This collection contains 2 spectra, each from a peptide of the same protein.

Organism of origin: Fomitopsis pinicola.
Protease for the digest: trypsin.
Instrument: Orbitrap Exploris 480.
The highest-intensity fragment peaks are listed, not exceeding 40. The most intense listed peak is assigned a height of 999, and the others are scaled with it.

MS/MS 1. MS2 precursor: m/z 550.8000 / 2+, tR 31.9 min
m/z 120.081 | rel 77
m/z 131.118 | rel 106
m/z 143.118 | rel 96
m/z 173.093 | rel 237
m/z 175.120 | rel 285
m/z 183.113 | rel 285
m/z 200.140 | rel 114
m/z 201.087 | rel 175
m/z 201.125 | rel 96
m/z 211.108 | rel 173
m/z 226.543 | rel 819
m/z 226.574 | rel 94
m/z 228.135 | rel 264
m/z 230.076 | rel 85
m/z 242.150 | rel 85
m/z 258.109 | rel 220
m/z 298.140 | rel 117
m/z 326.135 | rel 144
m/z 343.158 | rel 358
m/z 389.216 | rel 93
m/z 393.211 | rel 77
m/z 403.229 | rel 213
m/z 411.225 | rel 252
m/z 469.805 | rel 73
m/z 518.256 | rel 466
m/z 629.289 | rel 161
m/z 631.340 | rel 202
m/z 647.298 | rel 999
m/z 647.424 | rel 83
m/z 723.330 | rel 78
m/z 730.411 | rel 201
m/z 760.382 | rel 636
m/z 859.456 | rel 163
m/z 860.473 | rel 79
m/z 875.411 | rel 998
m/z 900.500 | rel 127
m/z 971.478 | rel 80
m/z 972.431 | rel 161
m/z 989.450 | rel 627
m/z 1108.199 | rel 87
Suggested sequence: AEGIVLEANGK, very strong, 99%
Fragment matches:
m/z 120.081 | rel 77 | annotation none
m/z 131.118 | rel 106 | annotation none
m/z 143.118 | rel 96 | annotation none
m/z 173.093 | rel 237 | annotation a2
m/z 175.120 | rel 285 | annotation none
m/z 183.113 | rel 285 | annotation none
m/z 200.140 | rel 114 | annotation none
m/z 201.087 | rel 175 | annotation b2
m/z 201.125 | rel 96 | annotation none
m/z 211.108 | rel 173 | annotation none
m/z 226.543 | rel 819 | annotation none
m/z 226.574 | rel 94 | annotation none
m/z 228.135 | rel 264 | annotation none
m/z 230.076 | rel 85 | annotation none
m/z 242.150 | rel 85 | annotation none
m/z 258.109 | rel 220 | annotation b3
m/z 298.140 | rel 117 | annotation none
m/z 326.135 | rel 144 | annotation none
m/z 343.158 | rel 358 | annotation none
m/z 389.216 | rel 93 | annotation y4
m/z 393.211 | rel 77 | annotation none
m/z 403.229 | rel 213 | annotation none
m/z 411.225 | rel 252 | annotation none
m/z 469.805 | rel 73 | annotation none
m/z 518.256 | rel 466 | annotation y5
m/z 629.289 | rel 161 | annotation none
m/z 631.340 | rel 202 | annotation y6
m/z 647.298 | rel 999 | annotation none
m/z 647.424 | rel 83 | annotation none
m/z 723.330 | rel 78 | annotation none
m/z 730.411 | rel 201 | annotation y7
m/z 760.382 | rel 636 | annotation none
m/z 859.456 | rel 163 | annotation none
m/z 860.473 | rel 79 | annotation none
m/z 875.411 | rel 998 | annotation none
m/z 900.500 | rel 127 | annotation y9
m/z 971.478 | rel 80 | annotation none
m/z 972.431 | rel 161 | annotation none
m/z 989.450 | rel 627 | annotation none
m/z 1108.199 | rel 87 | annotation none
Likely interfering peptide: LNDIEDVER, charge 2, m/z 551.77; its peaks: y1 175.120, b2 228.135, b3 343.158, y3 403.229, y5 647.298, y6 760.382, y7 875.411, y8 989.450

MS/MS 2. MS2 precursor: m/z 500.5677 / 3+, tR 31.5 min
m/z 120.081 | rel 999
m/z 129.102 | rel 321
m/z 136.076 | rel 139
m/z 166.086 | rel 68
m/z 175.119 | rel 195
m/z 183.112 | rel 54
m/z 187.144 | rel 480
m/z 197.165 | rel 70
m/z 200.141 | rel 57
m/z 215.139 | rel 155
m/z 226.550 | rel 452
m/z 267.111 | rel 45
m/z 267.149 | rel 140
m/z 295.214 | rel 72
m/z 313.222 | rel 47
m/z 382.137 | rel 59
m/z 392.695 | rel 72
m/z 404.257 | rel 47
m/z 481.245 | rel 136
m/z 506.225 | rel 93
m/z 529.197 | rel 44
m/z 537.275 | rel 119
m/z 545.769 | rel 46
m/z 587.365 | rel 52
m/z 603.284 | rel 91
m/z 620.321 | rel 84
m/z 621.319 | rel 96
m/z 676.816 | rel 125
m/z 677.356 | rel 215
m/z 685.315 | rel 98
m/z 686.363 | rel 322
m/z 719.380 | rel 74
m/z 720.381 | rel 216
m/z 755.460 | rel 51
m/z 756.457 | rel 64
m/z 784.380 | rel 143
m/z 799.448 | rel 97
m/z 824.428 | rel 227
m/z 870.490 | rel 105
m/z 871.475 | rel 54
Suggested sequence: FFDEHFGTDKTR, very strong, 99%
Fragment matches:
m/z 120.081 | rel 999 | annotation imm(F)
m/z 129.102 | rel 321 | annotation none
m/z 136.076 | rel 139 | annotation none
m/z 166.086 | rel 68 | annotation none
m/z 175.119 | rel 195 | annotation y1
m/z 183.112 | rel 54 | annotation none
m/z 187.144 | rel 480 | annotation none
m/z 197.165 | rel 70 | annotation none
m/z 200.141 | rel 57 | annotation none
m/z 215.139 | rel 155 | annotation none
m/z 226.550 | rel 452 | annotation none
m/z 267.111 | rel 45 | annotation none
m/z 267.149 | rel 140 | annotation a2
m/z 295.214 | rel 72 | annotation none
m/z 313.222 | rel 47 | annotation none
m/z 382.137 | rel 59 | annotation internal DEH
m/z 392.695 | rel 72 | annotation none
m/z 404.257 | rel 47 | annotation y3
m/z 481.245 | rel 136 | annotation y8^2
m/z 506.225 | rel 93 | annotation none
m/z 529.197 | rel 44 | annotation none
m/z 537.275 | rel 119 | annotation none
m/z 545.769 | rel 46 | annotation y9^2
m/z 587.365 | rel 52 | annotation none
m/z 603.284 | rel 91 | annotation y10^2
m/z 620.321 | rel 84 | annotation none
m/z 621.319 | rel 96 | annotation none
m/z 676.816 | rel 125 | annotation y11^2
m/z 677.356 | rel 215 | annotation y6
m/z 685.315 | rel 98 | annotation none
m/z 686.363 | rel 322 | annotation none
m/z 719.380 | rel 74 | annotation none
m/z 720.381 | rel 216 | annotation none
m/z 755.460 | rel 51 | annotation none
m/z 756.457 | rel 64 | annotation none
m/z 784.380 | rel 143 | annotation none
m/z 799.448 | rel 97 | annotation none
m/z 824.428 | rel 227 | annotation y7
m/z 870.490 | rel 105 | annotation none
m/z 871.475 | rel 54 | annotation none

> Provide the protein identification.
3-beta hydroxysteroid dehydrogenase/isomerase domain-containing protein (FOMPIDRAFT_1032342, S8DV93, Fomitopsis schrenkii).

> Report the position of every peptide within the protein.
AEGIVLEANGK (148-158), FFDEHFGTDKTR (339-350).

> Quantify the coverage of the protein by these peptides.
23 of 433 residues; coverage 5%.